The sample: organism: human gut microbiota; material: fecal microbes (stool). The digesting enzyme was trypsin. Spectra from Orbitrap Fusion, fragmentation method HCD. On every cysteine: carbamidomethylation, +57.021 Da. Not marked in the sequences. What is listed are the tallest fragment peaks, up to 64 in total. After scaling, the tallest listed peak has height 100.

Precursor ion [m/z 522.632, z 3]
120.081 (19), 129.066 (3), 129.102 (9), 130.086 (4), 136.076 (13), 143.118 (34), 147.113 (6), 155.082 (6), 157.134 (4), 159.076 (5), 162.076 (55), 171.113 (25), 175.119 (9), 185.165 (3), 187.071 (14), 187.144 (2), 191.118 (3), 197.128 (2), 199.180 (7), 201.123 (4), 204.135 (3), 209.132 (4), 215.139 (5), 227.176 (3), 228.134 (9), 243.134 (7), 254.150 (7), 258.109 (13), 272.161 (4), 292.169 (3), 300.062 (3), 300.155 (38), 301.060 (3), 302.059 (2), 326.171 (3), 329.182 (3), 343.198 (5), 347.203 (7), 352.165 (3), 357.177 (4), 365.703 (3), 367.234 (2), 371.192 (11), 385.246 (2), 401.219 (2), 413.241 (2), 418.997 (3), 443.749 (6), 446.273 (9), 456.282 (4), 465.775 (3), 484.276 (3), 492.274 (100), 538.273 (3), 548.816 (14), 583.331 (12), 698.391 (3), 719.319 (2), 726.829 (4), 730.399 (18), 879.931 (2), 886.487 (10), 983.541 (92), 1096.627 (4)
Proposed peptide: VAGELLPGVFHVSAR(+14.02) 50% or anything else 50%
Ions assigned:
| m/z | ion |
|---|---|
| 120.081 | immonium F |
| 129.066 | int(AG) |
| 143.118 | a2 |
| 155.082 | int(PG) |
| 159.076 | int(SA) |
| 171.113 | b2 |
| 187.071 | int(GE) |
| 199.180 | int(LL-CO) |
| 215.139 | int(EL-CO) |
| 227.176 | int(LL) |
| 228.134 | b3 |
| 243.134 | int(EL) |
| 254.150 | int(PGV) |
| 258.109 | int(AGE) |
| 292.169 | y5(2+) |
| 300.155 | int(GEL) |
| 329.182 | a4 |
| 347.203 | y3 |
| 357.177 | b4 |
| 365.703 | y6(2+) |
| 367.234 | int(LPGV) |
| 371.192 | int(AGEL) |
| 401.219 | int(PGVF) |
| 413.241 | int(GELL) |
| 443.749 | y8(2+) |
| 446.273 | y4 |
| 492.274 | y9(2+) |
| 538.273 | int(PGVFH) |
| 548.816 | y10(2+) |
| 583.331 | y5 |
| 698.391 | y13(2+) |
| 730.399 | y6 |
| 886.487 | y8 |
| 1096.627 | y10 |